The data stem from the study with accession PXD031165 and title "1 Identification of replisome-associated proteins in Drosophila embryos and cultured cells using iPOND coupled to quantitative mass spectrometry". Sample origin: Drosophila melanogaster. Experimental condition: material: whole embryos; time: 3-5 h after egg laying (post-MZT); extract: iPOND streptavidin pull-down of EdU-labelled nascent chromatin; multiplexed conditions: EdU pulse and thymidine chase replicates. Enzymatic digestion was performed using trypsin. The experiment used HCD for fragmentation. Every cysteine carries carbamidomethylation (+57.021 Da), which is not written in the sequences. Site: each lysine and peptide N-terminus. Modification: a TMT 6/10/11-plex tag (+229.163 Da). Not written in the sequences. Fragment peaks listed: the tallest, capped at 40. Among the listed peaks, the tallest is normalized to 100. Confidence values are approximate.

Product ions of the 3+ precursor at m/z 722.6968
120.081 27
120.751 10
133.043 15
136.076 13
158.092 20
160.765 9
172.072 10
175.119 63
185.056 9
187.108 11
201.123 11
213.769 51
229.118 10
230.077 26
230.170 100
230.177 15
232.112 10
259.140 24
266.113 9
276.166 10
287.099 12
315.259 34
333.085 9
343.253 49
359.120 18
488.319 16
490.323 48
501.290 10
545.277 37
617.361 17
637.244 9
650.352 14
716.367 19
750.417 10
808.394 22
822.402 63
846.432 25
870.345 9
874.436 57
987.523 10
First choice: IFCGDLGNDVNDEVLTR
Posterior probability: 99%
Close rivals: none
PTMs: only the fixed ones
Chemical formula: C89[13C]4H149N24[15N]O32S
Precursor error: +2.8 ppm
Explained intensity: 66%
Bond coverage: 9 of 16
From protein: RNA-binding protein 42 (Dmel\CG2931, Q9VND7)
Position in protein: 200-216
Protein's organism: Drosophila melanogaster
Observed mass: 2165.069 Da
Residues the ladder does not order: G4-D5, L6-V10, N11-D12, V14-L15
Peak annotations: 120.081 F immonium, 133.043 C(cam) immonium, 158.092 y1-NH3, 172.072 int(GN), 175.119 y1, 201.123 int(DL-CO), 229.118 int(DL), 230.077 int(ND), 230.170 cleaved tag, 259.140 y2-NH3, 276.166 y2, 287.099 int(GND), 315.259 a1, 333.085 int(CGD), 343.253 b1, 359.120 int(NDE), 488.319 y4, 490.323 b2, 617.361 y5, 650.352 b3, 822.402 b5, 846.432 y7